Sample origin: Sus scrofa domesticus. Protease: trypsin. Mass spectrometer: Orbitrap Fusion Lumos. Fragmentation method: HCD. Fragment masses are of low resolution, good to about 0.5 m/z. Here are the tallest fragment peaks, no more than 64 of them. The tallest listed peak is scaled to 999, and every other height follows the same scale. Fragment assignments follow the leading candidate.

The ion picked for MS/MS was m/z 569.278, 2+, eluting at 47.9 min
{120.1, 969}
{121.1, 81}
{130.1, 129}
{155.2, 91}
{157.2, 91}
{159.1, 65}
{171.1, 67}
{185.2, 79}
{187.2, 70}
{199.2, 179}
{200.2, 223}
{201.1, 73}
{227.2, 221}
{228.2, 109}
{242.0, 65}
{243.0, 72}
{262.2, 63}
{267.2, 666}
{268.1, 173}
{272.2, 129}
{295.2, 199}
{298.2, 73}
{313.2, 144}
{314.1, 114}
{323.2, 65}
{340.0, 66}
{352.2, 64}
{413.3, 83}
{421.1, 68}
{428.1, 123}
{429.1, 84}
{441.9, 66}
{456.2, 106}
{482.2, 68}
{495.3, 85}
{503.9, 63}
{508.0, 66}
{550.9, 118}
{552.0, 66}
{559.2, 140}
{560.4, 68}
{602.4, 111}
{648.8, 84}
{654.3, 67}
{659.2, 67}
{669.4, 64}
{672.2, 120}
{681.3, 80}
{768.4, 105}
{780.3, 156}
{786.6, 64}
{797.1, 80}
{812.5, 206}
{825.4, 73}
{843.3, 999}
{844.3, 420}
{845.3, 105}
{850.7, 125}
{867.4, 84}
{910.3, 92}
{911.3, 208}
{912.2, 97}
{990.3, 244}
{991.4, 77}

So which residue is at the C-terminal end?
Lysine, K.

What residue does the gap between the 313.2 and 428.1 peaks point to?
The interval measures 114.9 and matches aspartate (D), residue mass 115.0.

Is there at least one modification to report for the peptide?
Yes, it carries a heavy SILAC label on K10.

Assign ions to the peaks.
y1 155.2, y2 242.0, a2 267.2, y3 313.2, b3 352.2, y4 428.1, y5 559.2, y6-H2O 654.3, y6 672.2, y8 843.3, y8 isotope 844.3, y9 990.3, y9 isotope 991.4

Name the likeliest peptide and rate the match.
FFGNLMDASK[+8.0142]
Probability correct: 0.99
Not ruled out: none

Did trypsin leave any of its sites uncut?
Count: 0.

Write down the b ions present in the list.
b3.

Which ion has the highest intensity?
m/z 843.3: y8, the last 8 residues (GNLMDASK), charge 1+.

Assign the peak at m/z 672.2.
The identity of the m/z 672.2 peak is y6: the last 6 residues (LMDASK), charge 1+.